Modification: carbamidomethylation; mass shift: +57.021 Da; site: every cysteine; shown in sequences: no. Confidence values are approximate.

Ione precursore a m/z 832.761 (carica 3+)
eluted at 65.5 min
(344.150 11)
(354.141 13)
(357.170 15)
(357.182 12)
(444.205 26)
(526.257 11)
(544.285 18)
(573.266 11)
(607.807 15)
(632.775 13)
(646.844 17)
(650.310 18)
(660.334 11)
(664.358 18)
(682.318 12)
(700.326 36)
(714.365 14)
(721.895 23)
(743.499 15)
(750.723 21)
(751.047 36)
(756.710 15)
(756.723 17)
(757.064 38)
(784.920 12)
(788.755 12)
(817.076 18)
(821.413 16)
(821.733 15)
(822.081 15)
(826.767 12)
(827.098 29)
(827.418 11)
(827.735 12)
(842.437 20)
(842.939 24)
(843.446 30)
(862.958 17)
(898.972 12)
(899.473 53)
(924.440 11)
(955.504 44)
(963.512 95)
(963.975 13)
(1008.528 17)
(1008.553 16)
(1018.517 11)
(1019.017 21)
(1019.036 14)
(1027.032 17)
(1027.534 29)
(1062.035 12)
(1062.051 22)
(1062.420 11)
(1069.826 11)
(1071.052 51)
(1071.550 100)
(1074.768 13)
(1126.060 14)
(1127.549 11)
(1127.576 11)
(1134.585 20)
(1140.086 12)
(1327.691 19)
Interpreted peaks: {"y10++": 607.807, "y11": 1327.691, "y11++": 664.358, "y13++": 784.920, "y14++": 842.437, "y15++": 898.972, "y17++": 1027.032, "y19++": 1134.585, "y19+++": 756.723, "b3": 357.182, "b4": 444.205, "b6": 700.326, "b19++": 1126.060, "y8-NH3": 955.504, "y17-NH3++": 1018.517, "y18-NH3++": 1062.051, "b6-H2O": 682.318, "p-H2O+++": 826.767, "p-NH3+++": 827.098, "y19+++ isotope": 757.064, "y14++ isotope": 842.939, "y14++ 2nd isotope": 843.446, "y17-NH3++ isotope": 1019.017, "y17++ isotope": 1027.534}
Assignment: DLQSQQLDQILQNHTEIVFAR
How sure: 90%
Calculated monoisotopic mass: 2495.2769 Da
Bond coverage: 9 of 20
Observed mass: 2495.261 Da
Order not fixed by the main ion series: D1-L2, Q9-I10, Q12-F19, A20-R21

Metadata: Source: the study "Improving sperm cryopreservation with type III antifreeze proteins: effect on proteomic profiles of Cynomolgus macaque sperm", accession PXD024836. Experimental condition: organism: Macaca fascicularis; material: sperm. The proteins had been digested by trypsin. Instrument = timsTOF Pro.